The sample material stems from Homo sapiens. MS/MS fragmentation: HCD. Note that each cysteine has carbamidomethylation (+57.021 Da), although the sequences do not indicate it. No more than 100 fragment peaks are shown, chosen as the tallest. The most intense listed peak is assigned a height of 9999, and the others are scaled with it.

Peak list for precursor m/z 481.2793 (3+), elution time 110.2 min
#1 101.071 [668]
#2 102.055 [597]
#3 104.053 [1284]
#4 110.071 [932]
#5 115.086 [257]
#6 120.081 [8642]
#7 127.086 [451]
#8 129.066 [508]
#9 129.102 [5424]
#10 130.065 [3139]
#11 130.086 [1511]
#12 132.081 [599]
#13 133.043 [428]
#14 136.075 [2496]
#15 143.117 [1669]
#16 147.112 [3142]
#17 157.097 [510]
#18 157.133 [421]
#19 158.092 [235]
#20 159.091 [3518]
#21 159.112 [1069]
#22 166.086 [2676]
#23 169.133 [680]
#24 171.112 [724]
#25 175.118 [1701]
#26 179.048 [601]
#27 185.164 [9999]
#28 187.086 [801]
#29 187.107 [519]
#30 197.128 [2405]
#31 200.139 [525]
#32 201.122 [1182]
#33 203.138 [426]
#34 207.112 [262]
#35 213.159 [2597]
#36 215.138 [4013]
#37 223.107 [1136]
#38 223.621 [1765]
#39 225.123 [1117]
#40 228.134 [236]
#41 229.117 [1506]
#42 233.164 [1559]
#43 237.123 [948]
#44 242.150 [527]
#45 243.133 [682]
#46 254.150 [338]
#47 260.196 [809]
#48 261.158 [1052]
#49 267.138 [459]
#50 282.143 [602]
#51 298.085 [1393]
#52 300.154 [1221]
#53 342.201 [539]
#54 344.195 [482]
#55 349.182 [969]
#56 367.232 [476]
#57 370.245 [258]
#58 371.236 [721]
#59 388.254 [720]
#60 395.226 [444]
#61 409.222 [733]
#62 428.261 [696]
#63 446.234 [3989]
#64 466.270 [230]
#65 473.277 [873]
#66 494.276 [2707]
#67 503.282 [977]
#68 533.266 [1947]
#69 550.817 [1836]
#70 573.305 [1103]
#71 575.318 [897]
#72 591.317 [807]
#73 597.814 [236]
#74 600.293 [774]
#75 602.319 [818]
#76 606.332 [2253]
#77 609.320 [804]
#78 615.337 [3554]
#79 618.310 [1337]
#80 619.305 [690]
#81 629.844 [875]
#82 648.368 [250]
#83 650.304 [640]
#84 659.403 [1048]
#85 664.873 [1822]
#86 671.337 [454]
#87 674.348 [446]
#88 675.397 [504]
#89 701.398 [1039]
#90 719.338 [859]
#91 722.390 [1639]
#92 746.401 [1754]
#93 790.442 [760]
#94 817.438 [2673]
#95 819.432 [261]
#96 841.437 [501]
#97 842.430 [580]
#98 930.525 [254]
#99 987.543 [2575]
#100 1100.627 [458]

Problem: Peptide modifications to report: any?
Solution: Negative.

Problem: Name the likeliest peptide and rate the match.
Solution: LVEIGLAKDDQLK - firm, 99%

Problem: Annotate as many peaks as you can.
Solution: 101.07: Q immonium, 102.06: E immonium, 129.10: y1-H2O, 130.09: y1-NH3, 147.11: y1, 185.16: a2, 213.16: b2, 242.15: internal-GLA, 260.20: y2, 282.14: internal-EIG-H2O, 300.15: internal-EIG, 342.20: b3, 370.25: y3-H2O, 388.25: y3, 409.22: y7++, 494.28: y9++, 503.28: y4, 550.82: y10++, 600.29: y5-H2O, 606.33: y11-H2O++, 615.34: y11++, 618.31: y5, 648.37: b12++, 664.87: y12++, 746.40: y6, 817.44: y7, 930.53: y8, 987.54: y9, 1100.63: y10

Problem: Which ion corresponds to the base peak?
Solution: For m/z 185.164, the assignment is a2: the first 2 residues (LV), charge 1+, minus CO.